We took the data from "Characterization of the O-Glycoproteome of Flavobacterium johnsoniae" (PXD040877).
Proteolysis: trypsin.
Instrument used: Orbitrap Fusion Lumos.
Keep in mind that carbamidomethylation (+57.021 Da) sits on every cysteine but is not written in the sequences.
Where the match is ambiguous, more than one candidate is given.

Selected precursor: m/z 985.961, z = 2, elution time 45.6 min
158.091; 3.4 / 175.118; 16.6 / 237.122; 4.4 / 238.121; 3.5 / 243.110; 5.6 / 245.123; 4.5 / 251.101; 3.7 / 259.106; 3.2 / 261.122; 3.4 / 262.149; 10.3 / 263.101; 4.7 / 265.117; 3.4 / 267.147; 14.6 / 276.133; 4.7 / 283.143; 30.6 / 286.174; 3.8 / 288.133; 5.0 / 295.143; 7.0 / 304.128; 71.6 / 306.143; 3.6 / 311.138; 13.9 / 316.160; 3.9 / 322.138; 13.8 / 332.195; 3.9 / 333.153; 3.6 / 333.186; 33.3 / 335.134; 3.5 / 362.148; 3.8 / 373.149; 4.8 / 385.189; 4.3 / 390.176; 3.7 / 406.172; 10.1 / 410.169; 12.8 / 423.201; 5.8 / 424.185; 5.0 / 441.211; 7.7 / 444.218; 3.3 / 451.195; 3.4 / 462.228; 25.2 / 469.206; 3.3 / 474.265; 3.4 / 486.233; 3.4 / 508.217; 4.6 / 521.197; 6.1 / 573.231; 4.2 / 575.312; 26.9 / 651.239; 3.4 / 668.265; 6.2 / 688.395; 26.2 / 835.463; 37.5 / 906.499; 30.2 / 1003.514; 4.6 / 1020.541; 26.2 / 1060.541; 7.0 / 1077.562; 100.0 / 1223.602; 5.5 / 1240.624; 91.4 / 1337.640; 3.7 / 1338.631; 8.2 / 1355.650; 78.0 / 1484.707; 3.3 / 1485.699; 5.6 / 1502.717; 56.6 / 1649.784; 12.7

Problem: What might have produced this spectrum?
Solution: GTYFFDYGNAFLLEASR - very strong

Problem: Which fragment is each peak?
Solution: 175.118 [y1 +R], 262.149 [y2 +S], 333.186 [y3 +A], 462.228 [y4 +E], 575.312 [y5 +L], 688.395 [y6 +L], 835.463 [y7 +F], 906.499 [y8 +A], 1020.541 [y9 +N], 1077.562 [y10 +G], 1240.624 [y11 +Y], 1355.650 [y12 +D], 1502.717 [y13 +F], 1649.784 [y14 +F], 322.138 [b3 +GTY], 469.206 [b4 +F], 158.091 [y1-17], 245.123 [y2-17], 316.160 [y3-17], 444.218 [y4-18], 1003.514 [y9-17], 1060.541 [y10-17], 1223.602 [y11-17], 1337.640 [y12-18], 1338.631 [y12-17], 1484.707 [y13-18], 1485.699 [y13-17], 304.128 [b3-18], 451.195 [b4-18], 441.211 [a4], 237.122 [internal TY-28], 243.110 [internal GNA], 263.101 [internal FD], 265.117 [internal TY], 267.147 [internal FF-28], 283.143 [internal YF-28], 295.143 [internal FF], 311.138 [internal YF], 332.195 [internal AFL], 333.153 [internal NAF], 335.134 [internal YGN], 390.176 [internal GNAF], 406.172 [internal YGNA], 410.169 [internal FFD], 573.231 [internal YFFD]

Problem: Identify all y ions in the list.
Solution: y1, y2, y3, y4, y5, y6, y7, y8, y9, y10, y11, y12, y13 and y14.